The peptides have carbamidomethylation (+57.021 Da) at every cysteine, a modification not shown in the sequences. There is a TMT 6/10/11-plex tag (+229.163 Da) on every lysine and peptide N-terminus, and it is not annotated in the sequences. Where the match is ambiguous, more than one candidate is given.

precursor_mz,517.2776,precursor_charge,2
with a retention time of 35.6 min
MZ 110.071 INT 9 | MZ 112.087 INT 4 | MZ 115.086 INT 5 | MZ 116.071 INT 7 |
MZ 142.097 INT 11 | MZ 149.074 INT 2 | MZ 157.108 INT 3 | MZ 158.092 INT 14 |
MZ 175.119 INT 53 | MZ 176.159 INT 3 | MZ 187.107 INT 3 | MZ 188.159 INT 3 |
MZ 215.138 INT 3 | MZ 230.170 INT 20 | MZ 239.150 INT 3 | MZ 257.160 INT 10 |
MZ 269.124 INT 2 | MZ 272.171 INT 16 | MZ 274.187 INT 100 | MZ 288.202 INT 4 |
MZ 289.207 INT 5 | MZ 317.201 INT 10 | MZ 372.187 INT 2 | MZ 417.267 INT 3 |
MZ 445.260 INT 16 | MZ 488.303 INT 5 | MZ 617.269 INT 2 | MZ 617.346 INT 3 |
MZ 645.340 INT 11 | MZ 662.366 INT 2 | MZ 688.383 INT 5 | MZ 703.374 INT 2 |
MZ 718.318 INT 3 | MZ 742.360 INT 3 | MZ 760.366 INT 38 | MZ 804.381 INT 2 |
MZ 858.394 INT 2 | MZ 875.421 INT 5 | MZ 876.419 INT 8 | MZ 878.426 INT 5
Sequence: SQAEDVR
ID confidence: 98%
Alternatives: none
Modifications: only the fixed ones; Precursor error: +0.4 ppm; Share of listed intensity explained: 73%; Bond coverage: 5 of 6; From protein: Isocitrate dehydrogenase [NAD] subunit beta, mitochondrial (IDH3B, O43837); Organism: Homo sapiens; Measured neutral mass: 1032.541 Da; Order not shown by the fragments: A3-E4
Fragment ions: 112.087 immonium R-NH3; 157.108 y1-H2O; 158.092 y1-NH3; 175.119 y1; 230.170 cleaved tag; 257.160 y2-NH3; 274.187 y2; 289.207 a1; 317.201 b1; 372.187 y3-NH3; 417.267 a2; 445.260 b2; 488.303 a3; 617.346 a4; 645.340 b4; 742.360 b5-H2O; 760.366 b5

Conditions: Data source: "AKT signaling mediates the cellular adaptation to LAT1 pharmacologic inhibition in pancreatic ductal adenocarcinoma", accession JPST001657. Derived from Homo sapiens. Sample conditions: strain: MIA PaCa-2; material: cells. Digestion: trypsin. Instrument used: Q Exactive.